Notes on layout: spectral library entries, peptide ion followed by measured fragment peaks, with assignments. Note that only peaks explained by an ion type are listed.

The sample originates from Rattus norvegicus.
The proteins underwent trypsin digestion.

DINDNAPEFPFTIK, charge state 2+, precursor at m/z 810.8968
102.055  64 [E immonium]
120.081  437 [F immonium]
129.102  277 [y1-H2O]
130.086  135 [y1-NH3]
147.112  189 [y1]
201.123  999 [a2]
211.108  36 [b2-H2O]
229.118  218 [b2]
242.186  43 [y2-H2O]
260.196  107 [y2]
298.140  42 [APE internal]
301.114  55 [DNA internal]
325.151  35 [b3-H2O]
328.165  165 [PFT-H2O internal]
343.161  89 [b3]
344.120  137 [NDN internal]
346.176  246 [PFT internal]
361.244  127 [y3]
374.170  162 [PEF internal]
415.157  108 [NDNA internal]
458.187  48 [b4]
459.260  62 [PFTI internal]
471.223  36 [PEFP internal]
489.766  35 [y8++]
508.311  44 [y4]
587.352  46 [y5-H2O]
605.365  424 [y5]
643.266  57 [b6]
719.341  48 [PEFPFT internal]
752.432  131 [y6]
978.528  333 [y8]
1049.563  59 [y9]
Estimated probability: 99%

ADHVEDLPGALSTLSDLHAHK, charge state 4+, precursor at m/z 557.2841
102.055  120 [E immonium]
110.071  999 [H immonium]
129.102  320 [y1-H2O]
130.086  205 [y1-NH3]
147.112  232 [y1]
226.118  453 [PGA internal]
242.149  75 [GAL internal]
266.161  137 [y2-H2O]
284.172  183 [y2]
306.119  167 [b3-H2O]
322.186  51 [LHA internal]
324.129  566 [b3]
339.201  99 [LPGA internal]
344.145  61 [VED internal]
355.209  152 [y3]
366.175  65 [HVE internal]
395.203  128 [y7-H2O++]
405.187  47 [b4-H2O]
423.198  209 [b4]
437.213  60 [DLHA internal]
453.209  71 [SDLH internal]
474.256  45 [y4-H2O]
481.202  150 [DHVE internal]
492.265  106 [y4]
524.245  131 [a5]
552.239  115 [b5]
554.789  59 [y10++]
605.348  107 [y5]
649.254  61 [b6-H2O]
667.266  542 [b6]
720.375  111 [y6]
752.352  81 [a7]
780.350  271 [b7]
789.395  65 [y7-H2O]
807.407  328 [y7]
920.493  120 [y8]
934.423  53 [b9]
1021.542  80 [y9]
1108.573  134 [y10]
Estimated probability: 99%